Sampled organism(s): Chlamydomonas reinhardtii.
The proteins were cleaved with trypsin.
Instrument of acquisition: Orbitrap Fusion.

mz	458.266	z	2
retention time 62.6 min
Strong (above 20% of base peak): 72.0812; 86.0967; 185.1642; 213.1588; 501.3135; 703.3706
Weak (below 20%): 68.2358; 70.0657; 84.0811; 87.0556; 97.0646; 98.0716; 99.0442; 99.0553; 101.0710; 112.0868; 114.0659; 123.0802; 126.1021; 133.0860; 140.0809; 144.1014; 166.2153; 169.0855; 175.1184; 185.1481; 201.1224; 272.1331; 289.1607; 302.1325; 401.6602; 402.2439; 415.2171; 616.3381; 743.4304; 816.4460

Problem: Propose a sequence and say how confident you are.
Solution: VISDVLGGR
Confidence: 99%

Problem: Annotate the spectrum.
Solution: {"immonium V": 72.0812, "immonium L/I": 86.0967, "immonium R-NH3": 112.0868, "y1": 175.1184, "a2": 185.1642, "internal-IS": 201.1224, "b2": 213.1588, "y3-NH3": 272.1331, "y3": 289.1607, "internal-SDV": 302.1325, "y4": 402.2439, "b4": 415.2171, "y5": 501.3135, "y6": 616.3381, "y7": 703.3706}

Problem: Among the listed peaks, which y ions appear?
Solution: y1, y3, y4, y5, y6 and y7.

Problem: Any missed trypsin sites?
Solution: None.